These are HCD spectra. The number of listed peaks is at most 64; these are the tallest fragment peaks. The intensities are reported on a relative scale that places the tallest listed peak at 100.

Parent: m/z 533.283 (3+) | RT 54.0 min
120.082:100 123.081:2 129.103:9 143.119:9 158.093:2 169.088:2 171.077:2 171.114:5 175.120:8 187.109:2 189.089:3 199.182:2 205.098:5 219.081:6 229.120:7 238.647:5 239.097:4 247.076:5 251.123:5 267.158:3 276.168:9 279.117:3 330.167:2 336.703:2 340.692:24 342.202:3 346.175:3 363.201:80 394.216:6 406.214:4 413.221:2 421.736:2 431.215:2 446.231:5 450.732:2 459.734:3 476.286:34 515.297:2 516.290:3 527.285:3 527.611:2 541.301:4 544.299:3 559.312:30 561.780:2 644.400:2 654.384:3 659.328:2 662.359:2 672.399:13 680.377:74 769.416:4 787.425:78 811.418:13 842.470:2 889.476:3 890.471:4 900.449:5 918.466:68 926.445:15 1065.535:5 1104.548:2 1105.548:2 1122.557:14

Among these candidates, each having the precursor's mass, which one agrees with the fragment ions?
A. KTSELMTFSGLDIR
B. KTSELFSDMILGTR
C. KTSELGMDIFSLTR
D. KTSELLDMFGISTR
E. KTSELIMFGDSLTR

D fits best.

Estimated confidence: firm
Ion assignments: 120.082: imm. F, 363.201: y3, 787.425: b7, 680.377: y6, 918.466: b8, 476.286: y4, 559.312: b5, 340.692: y6 2+, 926.445: y8, 1122.557: b10, 672.399: b6, 811.418: y7, 276.168: y2, 143.119: GI-CO internal, 175.120: y1, 229.120: LD internal, 219.081: DM-CO internal, 394.216: b7 2+, 446.231: b4, 251.123: MF-CO internal, 205.098: FG internal, 238.647: y4 2+, 900.449: b8-H2O, 171.114: GI internal, 247.076: DM internal, 1065.535: b9, 406.214: y7 2+, 769.416: b7-H2O, 890.471: a8, 541.301: b5-H2O, 459.734: b8 2+, 342.202: LLD internal, 654.384: b6-H2O, 346.175: y3-NH3, 267.158: y5 2+, 279.117: MF internal, 189.089: TS internal, 527.285: parent-H2O 3+, 171.077: TS-H2O internal, 527.611: parent-NH3 3+, 431.215: TSEL internal, 336.703: b6 2+, 644.400: a6, 515.297: y5-H2O, 450.732: b8-H2O 2+, 1105.548: b10-H2O isotope, 330.167: SEL internal, 158.093: y1-NH3, 561.780: b10 2+, 1104.548: b10-H2O